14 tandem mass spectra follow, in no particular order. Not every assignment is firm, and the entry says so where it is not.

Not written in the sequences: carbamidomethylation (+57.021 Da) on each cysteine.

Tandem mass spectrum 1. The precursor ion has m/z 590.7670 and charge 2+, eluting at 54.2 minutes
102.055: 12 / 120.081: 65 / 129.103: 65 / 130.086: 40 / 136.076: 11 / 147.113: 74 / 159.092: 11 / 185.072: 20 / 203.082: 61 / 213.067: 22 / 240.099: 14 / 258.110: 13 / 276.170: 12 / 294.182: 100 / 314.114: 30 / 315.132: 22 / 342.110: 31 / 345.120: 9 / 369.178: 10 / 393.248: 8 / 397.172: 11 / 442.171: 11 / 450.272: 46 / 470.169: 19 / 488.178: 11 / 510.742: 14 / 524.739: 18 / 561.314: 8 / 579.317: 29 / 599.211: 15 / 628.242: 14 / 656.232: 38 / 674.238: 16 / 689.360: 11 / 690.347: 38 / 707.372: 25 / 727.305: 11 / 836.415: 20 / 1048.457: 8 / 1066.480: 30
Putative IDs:
1. (carb)-N(deam)WEQEGVFK [confident, 99%]
Assignments: y1 147.113; y2 294.182; y3 393.248; y4 450.272; y5 579.317; y6 707.372; y7 836.415; b2 345.120; y1-H2O 129.103; y1-NH3 130.086; y2-H2O 276.170; y6-H2O 689.360; y6-NH3 690.347; internal-EQ-H2O 240.099; internal-EQ 258.110; internal-QEG 315.132; E immonium 102.055; F immonium 120.081; W immonium 159.092

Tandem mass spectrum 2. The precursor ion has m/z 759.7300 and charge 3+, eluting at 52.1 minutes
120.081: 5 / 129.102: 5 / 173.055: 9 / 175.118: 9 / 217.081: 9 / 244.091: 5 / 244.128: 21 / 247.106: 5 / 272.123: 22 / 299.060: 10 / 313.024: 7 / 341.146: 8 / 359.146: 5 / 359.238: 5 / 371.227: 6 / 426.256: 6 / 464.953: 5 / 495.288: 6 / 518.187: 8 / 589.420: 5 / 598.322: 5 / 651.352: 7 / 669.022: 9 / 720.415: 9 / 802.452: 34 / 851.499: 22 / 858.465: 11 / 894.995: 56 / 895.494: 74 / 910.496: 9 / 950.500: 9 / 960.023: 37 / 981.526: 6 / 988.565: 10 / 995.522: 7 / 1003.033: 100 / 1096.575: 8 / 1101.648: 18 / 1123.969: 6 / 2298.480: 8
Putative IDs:
1. DGVSEGQFQQVLHHELLAIR with an M+1 precursor [probable, 90%]
Assignments: y1 175.118; y3 359.238; y7 851.499; y7++ 426.256; y8 988.565; y9 1101.648; y13++ 802.452; y15++ 894.995; y17++ 1003.033; y17+++ 669.022; b2 173.055; b3 272.123; b4-H2O 341.146; a3 244.128; internal-SE 217.081; F immonium 120.081; y15++ iso1 895.494

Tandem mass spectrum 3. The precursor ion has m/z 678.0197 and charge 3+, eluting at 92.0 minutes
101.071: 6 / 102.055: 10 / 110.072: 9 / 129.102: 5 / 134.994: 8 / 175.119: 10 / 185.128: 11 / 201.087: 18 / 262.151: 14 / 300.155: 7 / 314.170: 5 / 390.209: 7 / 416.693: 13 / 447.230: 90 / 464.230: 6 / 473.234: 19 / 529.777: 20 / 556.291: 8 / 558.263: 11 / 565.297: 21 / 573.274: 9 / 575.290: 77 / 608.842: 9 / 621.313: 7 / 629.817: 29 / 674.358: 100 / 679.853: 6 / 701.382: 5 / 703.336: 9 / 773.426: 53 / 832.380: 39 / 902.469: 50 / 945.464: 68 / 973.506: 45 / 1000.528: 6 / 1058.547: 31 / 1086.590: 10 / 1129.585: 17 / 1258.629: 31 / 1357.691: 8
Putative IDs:
1. TRTSQEELLAEVVQGQSR with an M+1 precursor [probable, 90%]
Assignments: y1 175.119; y2 262.151; y3 390.209; y4 447.230; y5 575.290; y6 674.358; y7 773.426; y8 902.469; y9 973.506; y10 1086.590; b6 703.336; b7 832.380; b7++ 416.693; b8 945.464; b8++ 473.234; b9 1058.547; b9++ 529.777; b10 1129.585; b10++ 565.297; b11 1258.629; b11++ 629.817; b12 1357.691; y5-NH3 558.263; b8-H2O++ 464.230; internal-LA 185.128; internal-AE 201.087; internal-AEV 300.155; internal-LAE 314.170; Q immonium 101.071; E immonium 102.055

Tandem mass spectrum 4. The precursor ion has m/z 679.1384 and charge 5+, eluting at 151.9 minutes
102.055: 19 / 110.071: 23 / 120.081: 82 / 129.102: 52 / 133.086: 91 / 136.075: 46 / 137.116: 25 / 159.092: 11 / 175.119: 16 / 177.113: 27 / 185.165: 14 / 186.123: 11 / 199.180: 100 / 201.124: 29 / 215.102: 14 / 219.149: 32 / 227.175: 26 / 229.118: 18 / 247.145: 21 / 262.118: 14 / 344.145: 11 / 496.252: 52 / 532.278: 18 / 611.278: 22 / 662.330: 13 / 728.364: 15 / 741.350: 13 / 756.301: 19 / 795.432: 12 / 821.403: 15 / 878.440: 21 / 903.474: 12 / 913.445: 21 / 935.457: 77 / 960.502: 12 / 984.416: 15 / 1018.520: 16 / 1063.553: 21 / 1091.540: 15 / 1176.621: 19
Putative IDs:
1. ILNN(deam)GHAFNVEFDDSQDKAVLKGGPLDGTYR [possible, 60%]
2. ILN(deam)NGHAFNVEFDDSQDKAVLKGGPLDGTYR [unlikely, 10%]
3. ILNNGHAFN(deam)VEFDDSQDKAVLKGGPLDGTYR [unlikely, 10%]
4. ILNNGHAFNVEFDDSQDKAVLKGGPLDGTYR with an M+1 precursor [unlikely, 5%]
5. something else [unlikely, 15%]
Assignments, taking the likeliest candidate: y1 175.119; y4 496.252; y5 611.278; y7 821.403; y8 878.440; y9 935.457; y10 1063.553; y10++ 532.278; y11 1176.621; y15++ 795.432; y18++ 960.502; y20++ 1091.540; b2 227.175; a2 199.180; internal-KG 186.123; internal-VE-CO 201.124; internal-VE 229.118; internal-FN 262.118; E immonium 102.055; H immonium 110.071; F immonium 120.081; Y immonium 136.075

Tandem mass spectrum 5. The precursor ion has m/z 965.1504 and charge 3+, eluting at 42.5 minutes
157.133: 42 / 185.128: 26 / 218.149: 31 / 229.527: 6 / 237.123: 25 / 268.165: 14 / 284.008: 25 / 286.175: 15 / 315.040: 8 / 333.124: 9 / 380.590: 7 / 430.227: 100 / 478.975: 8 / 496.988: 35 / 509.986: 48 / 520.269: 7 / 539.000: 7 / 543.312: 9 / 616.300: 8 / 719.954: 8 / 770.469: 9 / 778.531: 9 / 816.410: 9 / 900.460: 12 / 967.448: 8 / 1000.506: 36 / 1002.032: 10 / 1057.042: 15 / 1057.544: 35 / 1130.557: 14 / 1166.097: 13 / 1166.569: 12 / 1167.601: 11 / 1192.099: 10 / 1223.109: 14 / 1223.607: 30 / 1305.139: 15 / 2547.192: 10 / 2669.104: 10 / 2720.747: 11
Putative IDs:
1. AITYNAM(ox)LAETSTVFHQNDVKIPDAK [probable, 90%]
Assignments: y2 218.149; y4 430.227; y5 543.312; y7 770.469; y16++ 900.460; y18++ 1000.506; y19++ 1057.042; y20++ 1130.557; y21++ 1166.097; y22++ 1223.109; b2 185.128; b3 286.175; b3-H2O 268.165; b6-H2O 616.300; b22-H2O++ 1223.607; a2 157.133; internal-NAM(ox) 333.124; y19++ iso1 1057.544

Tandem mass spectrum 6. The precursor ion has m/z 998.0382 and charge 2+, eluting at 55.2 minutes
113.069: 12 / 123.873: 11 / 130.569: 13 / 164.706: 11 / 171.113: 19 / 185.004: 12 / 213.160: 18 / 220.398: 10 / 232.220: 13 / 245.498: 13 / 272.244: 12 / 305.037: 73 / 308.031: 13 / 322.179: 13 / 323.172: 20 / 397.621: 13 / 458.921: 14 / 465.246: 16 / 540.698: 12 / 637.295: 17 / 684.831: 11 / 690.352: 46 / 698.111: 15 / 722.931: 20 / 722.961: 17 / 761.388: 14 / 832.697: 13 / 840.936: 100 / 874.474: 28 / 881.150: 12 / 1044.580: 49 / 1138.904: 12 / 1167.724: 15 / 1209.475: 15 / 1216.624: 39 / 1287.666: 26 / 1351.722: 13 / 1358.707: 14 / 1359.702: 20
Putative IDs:
1. VLTPPQAAGDGILATTANQR with an M+1 precursor [probable, 90%]
Assignments: y6 690.352; y7 761.388; y8 874.474; y10 1044.580; y12 1216.624; y13 1287.666; y14 1358.707; y17++ 840.936; b2 213.160; internal-GI 171.113; internal-PPQ 323.172; internal-PPQAA 465.246; y14 iso1 1359.702

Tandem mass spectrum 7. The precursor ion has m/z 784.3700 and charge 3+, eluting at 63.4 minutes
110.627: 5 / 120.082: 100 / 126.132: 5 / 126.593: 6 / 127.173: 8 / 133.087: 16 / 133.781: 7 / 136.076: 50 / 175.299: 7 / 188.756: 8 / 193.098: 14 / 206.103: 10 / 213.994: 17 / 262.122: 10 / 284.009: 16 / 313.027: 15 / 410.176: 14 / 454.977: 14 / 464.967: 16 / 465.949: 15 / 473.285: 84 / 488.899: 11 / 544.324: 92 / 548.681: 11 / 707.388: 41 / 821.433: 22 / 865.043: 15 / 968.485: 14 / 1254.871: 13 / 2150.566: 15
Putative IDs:
1. GYFVQNTYFDFFNYAGLQR with an M+1 precursor [possible, 60%]
2. GYFVQN(deam)TYFDFFNYAGLQR [unlikely, 15%]
3. GYFVQ(deam)NTYFDFFNYAGLQR [unlikely, 10%]
Assignments, taking the likeliest candidate: y4 473.285; y5 544.324; y6 707.388; y7 821.433; a2 193.098; internal-FN 262.122; internal-FDF 410.176; F immonium 120.082; Y immonium 136.076

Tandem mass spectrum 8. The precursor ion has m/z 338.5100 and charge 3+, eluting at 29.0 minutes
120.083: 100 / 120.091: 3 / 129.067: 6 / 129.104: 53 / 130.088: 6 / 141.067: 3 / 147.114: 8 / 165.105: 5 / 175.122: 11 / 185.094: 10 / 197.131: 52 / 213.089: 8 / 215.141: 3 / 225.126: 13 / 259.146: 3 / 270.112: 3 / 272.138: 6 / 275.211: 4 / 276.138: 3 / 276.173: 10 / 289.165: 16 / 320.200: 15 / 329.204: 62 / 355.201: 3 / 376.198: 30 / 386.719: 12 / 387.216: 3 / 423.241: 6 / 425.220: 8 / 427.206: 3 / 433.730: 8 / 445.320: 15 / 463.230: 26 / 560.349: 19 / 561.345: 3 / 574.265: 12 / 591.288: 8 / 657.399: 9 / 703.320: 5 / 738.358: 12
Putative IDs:
1. FKFQSSNR [probable, 90%]
Assignments: y1 175.122; y2 289.165; y3 376.198; y4 463.230; y5 591.288; y6 738.358; y7++ 433.730; b2 276.173; b3 423.241; y2-NH3 272.138; y5-NH3 574.265; y7-NH3++ 425.220; b2-NH3 259.146; internal-FQ 276.138; F immonium 120.083

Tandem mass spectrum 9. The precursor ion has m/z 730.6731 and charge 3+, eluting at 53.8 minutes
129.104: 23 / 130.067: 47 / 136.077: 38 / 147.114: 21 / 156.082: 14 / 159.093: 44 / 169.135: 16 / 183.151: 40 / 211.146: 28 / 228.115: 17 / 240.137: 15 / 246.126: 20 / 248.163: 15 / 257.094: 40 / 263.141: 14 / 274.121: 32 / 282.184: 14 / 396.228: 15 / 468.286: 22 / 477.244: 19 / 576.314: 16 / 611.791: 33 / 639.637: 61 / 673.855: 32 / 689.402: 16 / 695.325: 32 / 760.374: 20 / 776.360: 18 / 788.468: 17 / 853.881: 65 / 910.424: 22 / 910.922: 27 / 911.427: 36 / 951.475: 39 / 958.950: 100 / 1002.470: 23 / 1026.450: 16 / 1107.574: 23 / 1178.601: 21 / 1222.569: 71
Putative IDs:
1. WSPLSEMHPVDYYSSYTK [confident, 99%]
Assignments: y1 147.114; y2 248.163; y7 911.427; y8 1026.450; y10 1222.569; y10++ 611.791; y14++ 853.881; y15++ 910.424; y16++ 958.950; y16+++ 639.637; y17++ 1002.470; b2 274.121; y1-H2O 129.104; a2 246.126; internal-PL-CO 183.151; internal-PL 211.146; internal-PLSEMH 695.325; Y immonium 136.077; W immonium 159.093; y15++ iso1 910.922

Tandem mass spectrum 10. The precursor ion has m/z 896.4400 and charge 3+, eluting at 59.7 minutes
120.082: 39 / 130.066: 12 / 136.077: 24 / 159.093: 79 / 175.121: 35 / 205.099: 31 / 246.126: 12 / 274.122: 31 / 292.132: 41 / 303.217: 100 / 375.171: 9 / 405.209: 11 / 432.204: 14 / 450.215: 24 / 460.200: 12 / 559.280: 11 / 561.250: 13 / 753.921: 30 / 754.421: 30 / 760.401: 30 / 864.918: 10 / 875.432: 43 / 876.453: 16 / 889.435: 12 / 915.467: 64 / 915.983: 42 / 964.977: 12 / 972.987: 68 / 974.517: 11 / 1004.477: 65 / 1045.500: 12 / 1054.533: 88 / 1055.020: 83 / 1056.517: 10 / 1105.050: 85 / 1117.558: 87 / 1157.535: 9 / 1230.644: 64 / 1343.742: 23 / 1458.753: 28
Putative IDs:
1. FGSWTYDGSQVDIILEDQDVDKR with an M+1 precursor [probable, 90%]
Assignments: y1 175.121; y2 303.217; y6 760.401; y7 875.432; y8 1004.477; y9 1117.558; y9++ 559.280; y10 1230.644; y11 1343.742; y12 1458.753; y16++ 915.467; y17++ 972.987; y18++ 1054.533; y19++ 1105.050; b2 205.099; b3 292.132; b3-H2O 274.122; b4-H2O 460.200; b5-H2O 561.250; internal-SWT 375.171; F immonium 120.082; Y immonium 136.077; W immonium 159.093

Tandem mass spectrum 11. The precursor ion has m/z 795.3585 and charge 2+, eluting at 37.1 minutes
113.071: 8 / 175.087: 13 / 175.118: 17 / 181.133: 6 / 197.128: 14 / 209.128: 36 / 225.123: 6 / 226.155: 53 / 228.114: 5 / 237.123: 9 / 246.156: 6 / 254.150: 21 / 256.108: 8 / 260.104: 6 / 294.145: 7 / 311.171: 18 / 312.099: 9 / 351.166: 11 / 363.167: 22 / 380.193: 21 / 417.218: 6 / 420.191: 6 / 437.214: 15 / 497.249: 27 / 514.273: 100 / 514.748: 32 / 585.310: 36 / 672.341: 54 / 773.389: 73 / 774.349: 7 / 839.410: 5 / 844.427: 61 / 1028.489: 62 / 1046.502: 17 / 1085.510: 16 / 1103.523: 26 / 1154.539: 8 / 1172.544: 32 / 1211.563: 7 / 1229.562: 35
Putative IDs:
1. (carb)-Q(deam)LGCGWATSAPGNAR [confident, 99%]
Assignments: y1 175.118; y2 246.156; y4 417.218; y5 514.273; y6 585.310; y7 672.341; y8 773.389; y9 844.427; y5-NH3 497.249

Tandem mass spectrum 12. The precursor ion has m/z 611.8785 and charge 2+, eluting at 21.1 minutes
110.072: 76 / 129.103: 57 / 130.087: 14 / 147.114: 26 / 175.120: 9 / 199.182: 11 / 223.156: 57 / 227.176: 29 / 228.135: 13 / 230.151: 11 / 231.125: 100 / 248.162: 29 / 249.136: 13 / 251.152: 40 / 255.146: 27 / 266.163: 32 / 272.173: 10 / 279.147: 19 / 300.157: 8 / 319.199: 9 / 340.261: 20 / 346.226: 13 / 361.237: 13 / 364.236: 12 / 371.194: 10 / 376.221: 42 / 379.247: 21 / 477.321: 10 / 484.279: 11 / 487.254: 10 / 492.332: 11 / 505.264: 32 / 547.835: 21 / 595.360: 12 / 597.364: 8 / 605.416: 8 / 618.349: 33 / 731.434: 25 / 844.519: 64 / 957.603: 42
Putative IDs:
1. KHILIIEGATK [confident, 99%]
Assignments: y1 147.114; y2 248.162; y3 319.199; y4 376.221; y5 505.264; y6 618.349; y7 731.434; y8 844.519; y9 957.603; y10++ 547.835; b2 266.163; b3 379.247; b4 492.332; b5 605.416; y1-H2O 129.103; y1-NH3 130.087; y2-H2O 230.151; y5-H2O 487.254; b2-NH3 249.136; b3-H2O 361.237; internal-IL-CO 199.182; internal-HI-CO 223.156; internal-IL 227.176; internal-HI 251.152; internal-IEG 300.157; internal-ILI 340.261; internal-HIL 364.236; internal-IEGA 371.194; internal-HILI 477.321; H immonium 110.072

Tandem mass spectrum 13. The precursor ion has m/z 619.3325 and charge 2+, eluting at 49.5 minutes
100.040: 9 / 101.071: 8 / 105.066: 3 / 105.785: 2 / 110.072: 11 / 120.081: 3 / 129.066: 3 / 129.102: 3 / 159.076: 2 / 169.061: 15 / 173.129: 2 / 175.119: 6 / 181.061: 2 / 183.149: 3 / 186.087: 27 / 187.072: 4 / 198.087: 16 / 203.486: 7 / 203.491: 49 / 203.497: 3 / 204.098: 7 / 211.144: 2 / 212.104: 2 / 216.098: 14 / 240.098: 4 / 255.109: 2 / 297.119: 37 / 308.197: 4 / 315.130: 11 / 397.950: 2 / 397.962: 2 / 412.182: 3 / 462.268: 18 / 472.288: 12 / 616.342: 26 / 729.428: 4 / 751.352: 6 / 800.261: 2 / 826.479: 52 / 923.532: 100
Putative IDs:
1. (ac)-GSQPPLGSPLSR [confident, 99%]
Assignments: y1 175.119; y4 472.288; y6 616.342; y7 729.428; y8 826.479; y9 923.532; y9++ 462.268; b1 100.040; b2 187.072; b3 315.130; b4 412.182; b2-H2O 169.061; b3-H2O 297.119; a2 159.076; internal-PL-CO 183.149; internal-SQ-H2O 198.087; internal-PL 211.144; internal-SQ 216.098; internal-PPL 308.197; Q immonium 101.071

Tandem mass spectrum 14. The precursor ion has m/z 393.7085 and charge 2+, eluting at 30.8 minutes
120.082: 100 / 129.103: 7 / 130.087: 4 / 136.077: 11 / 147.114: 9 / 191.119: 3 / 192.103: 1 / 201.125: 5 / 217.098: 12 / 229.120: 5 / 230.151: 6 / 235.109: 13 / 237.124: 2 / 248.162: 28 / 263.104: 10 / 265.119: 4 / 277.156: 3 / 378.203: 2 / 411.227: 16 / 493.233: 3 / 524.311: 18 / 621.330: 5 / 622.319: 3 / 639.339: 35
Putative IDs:
1. FDLYTK [confident, 99%]
Assignments: y1 147.114; y2 248.162; y3 411.227; y4 524.311; y5 639.339; b2 263.104; y1-H2O 129.103; y1-NH3 130.087; y2-H2O 230.151; y5-H2O 621.330; a2 235.109; internal-DL-CO 201.125; internal-DL 229.120; internal-YT-CO 237.124; internal-YT 265.119; internal-LY 277.156; internal-LYT 378.203; internal-DLYT 493.233; F immonium 120.082; Y immonium 136.077

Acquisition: Material from Homo sapiens was analysed. Cleaved with trypsin. Precursor fragmentation: HCD.